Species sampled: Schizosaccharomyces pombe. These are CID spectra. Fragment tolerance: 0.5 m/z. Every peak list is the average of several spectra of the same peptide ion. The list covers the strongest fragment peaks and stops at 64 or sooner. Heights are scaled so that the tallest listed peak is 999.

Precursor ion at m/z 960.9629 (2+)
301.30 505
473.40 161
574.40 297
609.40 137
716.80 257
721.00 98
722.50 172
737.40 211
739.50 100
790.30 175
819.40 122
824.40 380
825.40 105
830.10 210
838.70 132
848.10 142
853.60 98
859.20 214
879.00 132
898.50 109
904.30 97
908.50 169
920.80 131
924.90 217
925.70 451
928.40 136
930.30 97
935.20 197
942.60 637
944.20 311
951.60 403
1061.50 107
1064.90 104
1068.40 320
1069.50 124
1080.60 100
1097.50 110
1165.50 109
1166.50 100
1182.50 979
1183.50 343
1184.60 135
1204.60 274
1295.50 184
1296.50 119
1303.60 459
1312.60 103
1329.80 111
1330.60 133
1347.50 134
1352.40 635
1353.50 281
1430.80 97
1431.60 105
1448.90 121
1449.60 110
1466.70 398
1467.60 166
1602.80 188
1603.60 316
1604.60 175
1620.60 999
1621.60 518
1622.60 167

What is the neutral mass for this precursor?
1919.911 Da [(m/z − 1.00728) × 2].

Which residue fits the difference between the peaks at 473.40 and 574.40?
The residue matching the gap of 101.00 is threonine (T), residue mass 101.05.

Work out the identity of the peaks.
301.30 (y3) | 473.40 (y5) | 574.40 (y6) | 609.40 (b6-NH3) | 722.50 (b7-NH3) | 737.40 (y7) | 739.50 (b7) | 790.30 (y15 2+) | 824.40 (y8) | 825.40 (y8 M+1) | 848.10 (y16 2+) | 853.60 (b8) | 1068.40 (y10) | 1069.50 (y10 M+1) | 1080.60 (b10-NH3) | 1097.50 (b10) | 1165.50 (y11-NH3) | 1182.50 (y11) | 1183.50 (y11 M+1) | 1295.50 (y12) | 1296.50 (y12 M+1) | 1329.80 (b12-H2O) | 1330.60 (b12-NH3) | 1347.50 (b12) | 1352.40 (y13) | 1353.50 (y13 M+1) | 1430.80 (b13-H2O) | 1431.60 (b13-NH3) | 1448.90 (b13) | 1449.60 (y14-NH3) | 1466.70 (y14) | 1467.60 (y14 M+1) | 1602.80 (b15-H2O) | 1620.60 (b15) | 1621.60 (b15 M+1)

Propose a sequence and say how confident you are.
LLDLNGLNDESYTGDPGK
Estimated confidence: almost certain

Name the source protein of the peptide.
Mitochondrial import inner membrane translocase subunit tim50 (tim50, O13636), residues 65 to 82.

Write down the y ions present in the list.
y3, y5, y6, y7, y8, y10, y11, y12, y13, y14, y15 and y16.